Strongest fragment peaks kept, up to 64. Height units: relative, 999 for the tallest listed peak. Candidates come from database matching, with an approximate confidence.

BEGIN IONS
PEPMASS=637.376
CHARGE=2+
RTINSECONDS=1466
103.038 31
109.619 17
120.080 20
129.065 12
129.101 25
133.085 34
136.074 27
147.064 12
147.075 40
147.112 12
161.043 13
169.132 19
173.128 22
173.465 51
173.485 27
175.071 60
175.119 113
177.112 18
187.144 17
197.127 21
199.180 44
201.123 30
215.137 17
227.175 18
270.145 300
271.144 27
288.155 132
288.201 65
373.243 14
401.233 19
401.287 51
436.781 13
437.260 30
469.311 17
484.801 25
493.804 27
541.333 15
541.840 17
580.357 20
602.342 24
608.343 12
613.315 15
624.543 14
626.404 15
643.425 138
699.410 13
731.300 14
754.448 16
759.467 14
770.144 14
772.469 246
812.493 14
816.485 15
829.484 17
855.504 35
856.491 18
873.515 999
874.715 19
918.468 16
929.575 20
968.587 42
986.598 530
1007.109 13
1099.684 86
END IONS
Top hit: SSLLTEK[GG]LLR, high
Elemental formula: C55H100N16O18
Calculated mass: 1272.7401 Da
Protein match: E3 ubiquitin-protein ligase HUWE1 (Huwe1, Q7TMY8)
Protein positions: 3447-3456
Taxon: Mus musculus
Precursor neutral mass: 1272.737 Da
Residues the ladder does not order: none
Interpreted peaks: y1 = 175.119; y2 = 288.201; y3 = 401.287; y4 = 643.425; y5 = 772.469; y6 = 873.515; y6++ = 437.260; y7 = 986.598; y7++ = 493.804; y8 = 1099.684; b2 = 175.071; b3 = 288.155; y4-NH3 = 626.404; y6-H2O = 855.504; y6-NH3 = 856.491; y7-H2O = 968.587; y7-H2O++ = 484.801; b3-H2O = 270.145; b6-H2O = 613.315; a2 = 147.075; int. SL-CO = 173.128; int. LT-CO = 187.144; int. LT-H2O = 197.127; int. LL-CO = 199.180; int. SL = 201.123; int. LT = 215.137; int. LL = 227.175; int. K[GG]LL = 469.311

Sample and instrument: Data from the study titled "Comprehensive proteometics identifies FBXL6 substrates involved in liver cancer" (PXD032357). The sample is from Mus musculus. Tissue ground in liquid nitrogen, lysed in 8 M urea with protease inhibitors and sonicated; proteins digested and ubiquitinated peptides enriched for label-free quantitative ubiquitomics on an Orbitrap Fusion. Sample details: material: liver tissue; health: normal tissue. Protein digestion was performed with trypsin. MS/MS on Orbitrap Fusion, fragmentation by HCD.